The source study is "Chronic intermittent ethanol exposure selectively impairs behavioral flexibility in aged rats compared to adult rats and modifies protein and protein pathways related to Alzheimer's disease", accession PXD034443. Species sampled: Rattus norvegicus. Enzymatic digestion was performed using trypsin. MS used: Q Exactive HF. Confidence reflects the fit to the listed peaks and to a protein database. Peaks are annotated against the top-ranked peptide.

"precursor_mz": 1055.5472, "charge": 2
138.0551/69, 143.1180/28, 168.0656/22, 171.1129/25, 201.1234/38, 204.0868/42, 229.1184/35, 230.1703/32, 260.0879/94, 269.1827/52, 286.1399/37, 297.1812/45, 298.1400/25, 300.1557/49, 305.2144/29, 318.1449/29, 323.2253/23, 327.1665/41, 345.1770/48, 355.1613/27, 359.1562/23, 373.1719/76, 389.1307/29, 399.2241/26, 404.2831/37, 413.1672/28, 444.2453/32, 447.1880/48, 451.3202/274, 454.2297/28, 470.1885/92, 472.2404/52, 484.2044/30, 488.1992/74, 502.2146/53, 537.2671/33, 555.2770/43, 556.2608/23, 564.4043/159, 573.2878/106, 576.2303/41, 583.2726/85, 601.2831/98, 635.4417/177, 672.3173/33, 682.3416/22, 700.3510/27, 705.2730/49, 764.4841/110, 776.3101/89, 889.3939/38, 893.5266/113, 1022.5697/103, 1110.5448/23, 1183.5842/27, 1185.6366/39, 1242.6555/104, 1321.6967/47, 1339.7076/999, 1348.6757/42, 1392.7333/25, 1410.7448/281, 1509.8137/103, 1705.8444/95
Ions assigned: {"internal GI-CO": 143.1180, "internal GI": 171.1129, "a2+": 201.1234, "b2+": 229.1184, "internal SDG": 260.0879, "internal DGI": 286.1399, "b3-H2O+": 298.1400, "whole tag": 305.2144, "internal PGY": 318.1449, "internal VSDG": 359.1562, "internal SDGI": 373.1719, "b4-H2O+": 413.1672, "internal PGYE": 447.1880, "y1+": 451.3202, "b5-H2O+": 470.1885, "b5+": 488.1992, "y2+": 564.4043, "a6+": 573.2878, "internal PGYEE": 576.2303, "b6-H2O+": 583.2726, "b6+": 601.2831, "y3+": 635.4417, "b7-H2O+": 682.3416, "b7+": 700.3510, "internal PGYEEE": 705.2730, "y4+": 764.4841, "y5+": 893.5266, "y6+": 1022.5697, "y7+": 1185.6366, "y8+": 1242.6555, "y9-H2O+": 1321.6967, "y9+": 1339.7076, "y10-H2O+": 1392.7333, "y10+": 1410.7448, "y11+": 1509.8137}
Proposed peptide: EVSDGIVAPGYEEEALK(tmtpro)
Match confidence: very strong, 99%
Could also be: none close
Elemental formula: C87[13C]7H149N19[15N]2O33 | Matched intensity: 76% | Bonds covered: 13 of 16 | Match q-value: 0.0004 | Source protein: Bifunctional purine biosynthesis protein ATIC (Atic, O35567) | Species: Rattus norvegicus | Observed mass: 2109.080 Da